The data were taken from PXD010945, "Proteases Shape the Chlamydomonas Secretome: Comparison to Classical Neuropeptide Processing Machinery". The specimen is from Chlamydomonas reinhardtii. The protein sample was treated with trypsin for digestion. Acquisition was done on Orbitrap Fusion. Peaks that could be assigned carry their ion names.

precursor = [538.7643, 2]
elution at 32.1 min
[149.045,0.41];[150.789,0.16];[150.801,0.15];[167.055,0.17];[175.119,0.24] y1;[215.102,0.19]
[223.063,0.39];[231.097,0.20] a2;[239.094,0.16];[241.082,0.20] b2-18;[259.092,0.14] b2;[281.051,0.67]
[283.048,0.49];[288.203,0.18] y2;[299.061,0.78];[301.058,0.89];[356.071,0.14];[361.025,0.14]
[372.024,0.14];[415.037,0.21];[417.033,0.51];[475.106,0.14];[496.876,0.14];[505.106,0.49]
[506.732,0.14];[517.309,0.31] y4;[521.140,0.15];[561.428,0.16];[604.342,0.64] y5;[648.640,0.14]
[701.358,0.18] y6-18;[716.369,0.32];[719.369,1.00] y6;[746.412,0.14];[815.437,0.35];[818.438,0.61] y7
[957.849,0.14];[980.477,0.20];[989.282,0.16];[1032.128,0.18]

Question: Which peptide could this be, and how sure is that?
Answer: EEVDSTQLR
Match probability: 0.99
Close rivals: -

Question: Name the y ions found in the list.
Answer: y1, y2, y4, y5, y6 and y7.

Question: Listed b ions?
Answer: b2.